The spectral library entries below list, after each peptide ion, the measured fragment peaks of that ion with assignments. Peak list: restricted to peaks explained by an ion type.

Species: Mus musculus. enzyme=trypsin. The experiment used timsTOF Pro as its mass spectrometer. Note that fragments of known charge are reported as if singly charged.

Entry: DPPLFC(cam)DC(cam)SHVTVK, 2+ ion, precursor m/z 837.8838
347.235	5	y3
423.221	9	b4
446.300	5	y4
570.295	11	b5
583.354	8	y5
670.390	6	y6
731.845	18	y12++
828.894	5	prec-H2O++
829.383	15	prec-NH3++
945.436	6	y8
1252.554	10	y10
1559.741	100	y13
Estimated confidence: 0.99

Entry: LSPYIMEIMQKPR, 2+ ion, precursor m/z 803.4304
233.129	6	int. PY-CO
261.123	6	int. PY
348.153	2	int. SPY
374.206	8	int. PYI
400.266	5	y3
433.241	7	a4
461.238	10	b4
516.770	3	y8++
528.327	9	y4
546.328	4	a5
574.321	7	b5
634.287	3	int. PYIME
659.365	25	y5
694.855	2	y11-NH3++
772.446	28	y6
794.919	3	prec-NH3++
806.411	2	a7
834.405	3	b7
901.489	37	y7
1015.516	3	y8-NH3
1032.535	54	y8
1145.627	24	y9
1405.732	100	y11
1474.752	3	y12-H2O
1492.767	28	y12
1605.853	43	prec
Estimated confidence: 0.99

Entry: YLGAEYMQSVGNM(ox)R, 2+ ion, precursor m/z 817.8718
277.151	23	b2
334.174	11	b3
493.217	65	y4
534.254	39	b5
592.286	37	y5
679.321	62	y6
679.787	10	y12++
697.314	20	b6
790.357	15	y7-NH3
807.378	49	y7
828.357	20	b7
874.423	41	y8-CH4SO
921.393	10	y8-NH3
938.418	100	y8
956.411	11	b8
1043.461	17	b9
1101.482	54	y9
1230.509	14	y10
1296.542	10	b12-NH3
1358.576	44	y12
1471.670	10	y13
1634.731	76	prec
Estimated confidence: 0.99

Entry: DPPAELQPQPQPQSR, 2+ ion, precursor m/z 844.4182
381.171	8	b4
487.262	19	y4
492.210	7	b5-H2O
510.217	9	b5
623.299	35	b6
712.368	25	y6
751.357	38	b7
786.905	14	y14++
937.482	100	y8
1065.536	13	y9
1687.822	57	prec
Estimated confidence: 0.99